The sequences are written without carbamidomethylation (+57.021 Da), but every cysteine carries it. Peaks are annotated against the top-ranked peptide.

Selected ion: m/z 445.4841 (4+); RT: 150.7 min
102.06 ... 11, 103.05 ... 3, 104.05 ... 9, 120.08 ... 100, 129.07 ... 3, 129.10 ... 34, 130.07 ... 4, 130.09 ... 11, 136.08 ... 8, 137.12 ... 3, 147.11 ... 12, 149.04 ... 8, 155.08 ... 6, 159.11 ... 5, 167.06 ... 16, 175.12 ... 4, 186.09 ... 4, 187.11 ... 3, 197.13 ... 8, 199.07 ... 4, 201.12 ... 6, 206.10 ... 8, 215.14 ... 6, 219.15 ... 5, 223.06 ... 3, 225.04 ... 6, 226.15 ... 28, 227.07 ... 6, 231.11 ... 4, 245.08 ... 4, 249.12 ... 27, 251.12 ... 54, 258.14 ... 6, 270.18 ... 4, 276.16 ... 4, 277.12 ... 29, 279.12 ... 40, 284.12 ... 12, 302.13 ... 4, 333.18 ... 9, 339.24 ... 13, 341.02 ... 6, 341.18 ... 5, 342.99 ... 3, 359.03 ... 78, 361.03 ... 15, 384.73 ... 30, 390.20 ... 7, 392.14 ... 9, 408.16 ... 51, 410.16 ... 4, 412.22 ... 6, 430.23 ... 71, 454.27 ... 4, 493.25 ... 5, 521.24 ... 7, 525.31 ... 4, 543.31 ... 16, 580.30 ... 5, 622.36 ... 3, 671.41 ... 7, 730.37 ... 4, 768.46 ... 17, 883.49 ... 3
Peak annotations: 147.11 (y1 +K); 276.16 (y2 +E); 333.18 (y3 +G); 430.23 (y4 +P); 543.31 (y5 +I); 671.41 (y6 +K); 768.46 (y7 +P); 384.73 (y7²⁺); 883.49 (y8 +D); 580.30 (y10²⁺ +FE); 279.12 (b2 +MF); 408.16 (b3 +E); 521.24 (b4 +I); 129.10 (y1-H2O); 130.09 (y1-NH3); 258.14 (y2-H2O); 412.22 (y4-H2O); 525.31 (y5-H2O); 251.12 (a2); 493.25 (a4); 155.08 (int PG); 226.15 (int PK); 227.07 (int ED-H2O); 245.08 (int ED); 249.12 (int FE-CO); 277.12 (int FE); 284.12 (int PGE); 339.24 (int PKI); 341.18 (int DPK); 390.20 (int FEI); 392.14 (int FED); 454.27 (int DPKI); 622.36 (int PKIPGE); 102.06 (imm(E)); 104.05 (imm(M)); 120.08 (imm(F))
Peptide candidates:
#1 MFEIVFEDPKIPGEK [confident]
Modified residues: none; Formula: C83H127N17O24S; Intensity explained: 74%; Protein: Bifunctional glutamate/proline--tRNA ligase (EPRS1, P07814); Protein positions: 1251-1265; Taxon: Homo sapiens; Neutral mass: 1777.907 Da

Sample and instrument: Species: Homo sapiens. FFPE punches deparaffinized, lysed in SDS/DTT, mixed with heavy super-SILAC lysate of five breast cell lines, FASP trypsin digestion, peptide fractionation into about six fractions, LC-MS/MS on Q Exactive. Conditions of this sample: material: breast tumour tissue (FFPE) spiked with super-SILAC mix. Protease: trypsin. Method used for fragmentation: HCD.